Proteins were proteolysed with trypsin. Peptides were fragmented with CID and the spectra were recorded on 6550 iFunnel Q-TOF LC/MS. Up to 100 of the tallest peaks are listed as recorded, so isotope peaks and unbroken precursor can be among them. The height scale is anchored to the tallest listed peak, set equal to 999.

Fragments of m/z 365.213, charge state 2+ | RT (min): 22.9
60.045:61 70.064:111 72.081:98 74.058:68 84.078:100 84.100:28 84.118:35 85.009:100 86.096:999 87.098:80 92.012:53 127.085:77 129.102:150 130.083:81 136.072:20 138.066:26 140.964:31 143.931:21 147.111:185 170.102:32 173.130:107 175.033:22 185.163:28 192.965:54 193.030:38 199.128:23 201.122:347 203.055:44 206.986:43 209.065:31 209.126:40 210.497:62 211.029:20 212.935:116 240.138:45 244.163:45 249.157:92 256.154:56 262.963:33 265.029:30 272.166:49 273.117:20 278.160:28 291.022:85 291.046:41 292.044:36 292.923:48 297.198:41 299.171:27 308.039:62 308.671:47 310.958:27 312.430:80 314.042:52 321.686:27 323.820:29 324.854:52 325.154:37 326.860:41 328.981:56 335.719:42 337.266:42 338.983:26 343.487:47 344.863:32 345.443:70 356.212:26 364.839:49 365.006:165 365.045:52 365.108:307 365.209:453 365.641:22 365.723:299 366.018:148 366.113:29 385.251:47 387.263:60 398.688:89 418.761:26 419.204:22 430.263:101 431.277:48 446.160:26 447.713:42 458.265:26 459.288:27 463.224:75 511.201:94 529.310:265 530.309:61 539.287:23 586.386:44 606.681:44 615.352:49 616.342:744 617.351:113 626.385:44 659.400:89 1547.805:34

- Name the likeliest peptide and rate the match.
  #1 ISGSLPR (prob. 0.90)

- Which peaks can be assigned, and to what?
  86.096 imm L/I
616.342 y6
201.122 b2
529.310 y5
70.064 imm P
173.130 a2
430.263 a5
87.098 imm L/I isotope
530.309 y5 isotope
60.045 imm S
256.154 y5-H2O 2+
308.671 y6 2+
385.251 y3
240.138 b3-H2O
356.212 precursor-H2O 2+
458.265 b5

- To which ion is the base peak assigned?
  m/z 86.096 is identified as imm L/I, representing the immonium ion of leucine or isoleucine.

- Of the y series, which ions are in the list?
  y3, y5 and y6.

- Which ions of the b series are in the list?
  b2 and b5.

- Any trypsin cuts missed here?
  The peptide contains none.